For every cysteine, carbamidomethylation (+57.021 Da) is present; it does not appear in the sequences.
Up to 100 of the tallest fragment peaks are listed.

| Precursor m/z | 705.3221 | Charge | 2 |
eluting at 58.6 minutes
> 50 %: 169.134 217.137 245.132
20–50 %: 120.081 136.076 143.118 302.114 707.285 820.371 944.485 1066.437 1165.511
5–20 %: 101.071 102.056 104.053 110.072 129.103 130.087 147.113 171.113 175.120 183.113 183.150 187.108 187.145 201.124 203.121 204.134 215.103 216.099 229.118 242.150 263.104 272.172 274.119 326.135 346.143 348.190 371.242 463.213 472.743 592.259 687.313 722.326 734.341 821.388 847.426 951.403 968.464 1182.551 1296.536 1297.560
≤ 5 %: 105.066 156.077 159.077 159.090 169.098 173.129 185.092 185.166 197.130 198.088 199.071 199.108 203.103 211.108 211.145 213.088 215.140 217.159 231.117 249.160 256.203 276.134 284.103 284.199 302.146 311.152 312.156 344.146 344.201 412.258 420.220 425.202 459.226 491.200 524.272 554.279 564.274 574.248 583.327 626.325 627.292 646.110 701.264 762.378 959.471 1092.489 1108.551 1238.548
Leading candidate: IMVDMLDEDGSGK - confident
Molecular formula: C57H96N14O23S2 | Monoisotopic mass: 1408.6214 Da | Precursor mass error: +5.8 ppm | Matched intensity: 43% | Bond coverage: 11 of 12 | Protein match: Calpain-2 catalytic subunit (Capn2, O08529) | Protein's organism: Mus musculus | Order not shown by the fragments: G10-S11
Marked peaks: 102.056: immonium E, 104.053: immonium M, 129.103: y1-H2O, 130.087: y1-NH3, 147.113: y1, 187.108: y2-NH3, 204.134: y2, 217.137: a2, 245.132: b2, 344.201: b3, 346.143: int(MVD), 348.190: y4, 459.226: b4, 463.213: y5, 574.248: y6-H2O, 592.259: y6, 707.285: y7, 820.371: y8, 951.403: y9, 1066.437: y10, 1165.511: y11, 1296.536: y12

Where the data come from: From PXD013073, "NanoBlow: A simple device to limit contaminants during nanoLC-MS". The sample under study is from Mus musculus. The sample: material: brain tryptic digest; dose: 100 ng peptide injected. The proteins underwent trypsin digestion. The measurements used Q Exactive as the mass spectrometer and HCD for fragmentation.